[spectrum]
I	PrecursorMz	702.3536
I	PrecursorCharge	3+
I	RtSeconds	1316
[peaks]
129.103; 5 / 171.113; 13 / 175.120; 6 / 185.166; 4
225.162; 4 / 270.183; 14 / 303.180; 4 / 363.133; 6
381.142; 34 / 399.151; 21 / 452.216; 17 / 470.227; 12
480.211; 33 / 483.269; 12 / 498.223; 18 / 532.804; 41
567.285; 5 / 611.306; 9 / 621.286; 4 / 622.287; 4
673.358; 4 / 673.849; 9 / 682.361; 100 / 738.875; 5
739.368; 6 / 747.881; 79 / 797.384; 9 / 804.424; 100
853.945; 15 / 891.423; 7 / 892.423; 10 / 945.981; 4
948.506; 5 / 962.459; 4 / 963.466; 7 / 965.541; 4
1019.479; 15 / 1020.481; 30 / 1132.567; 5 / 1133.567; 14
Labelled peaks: y1 +R 175.120; y8 965.541; y8++ 483.269; y9++ +V 532.804; y12++ +PSD 682.361; y13++ +M 747.881; y14++ +I 804.424; b4 399.151; b5 +V 498.223; b6 +I 611.306; y8-NH3 948.506; y12-H2O++ 673.358; y12-NH3++ 673.849; y13-H2O++ 738.875; y13-NH3++ 739.368; b4-H2O 381.142; b5-H2O 480.211; a5 470.227
Assignment: (pyro)-EGETVIMPSDVPHSLEARR (tentative, 40%)
Observed mass: 2104.039 Da

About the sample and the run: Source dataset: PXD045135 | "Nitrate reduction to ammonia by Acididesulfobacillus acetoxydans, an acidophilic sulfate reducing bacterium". The sample was sourced from Acididesulfobacillus acetoxydans. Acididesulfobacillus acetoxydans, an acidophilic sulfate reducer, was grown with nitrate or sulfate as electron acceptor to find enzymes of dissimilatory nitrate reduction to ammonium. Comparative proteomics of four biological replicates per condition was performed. Experimental condition: strain: DSM 29876; material: cells; medium: anoxic basal medium with glycerol and yeast extract; time: mid-exponential phase; treatment: nitrate as electron acceptor (20 mM nitrate). The proteins had been digested by trypsin. Fragmentation: HCD; instrument: Orbitrap Exploris 480.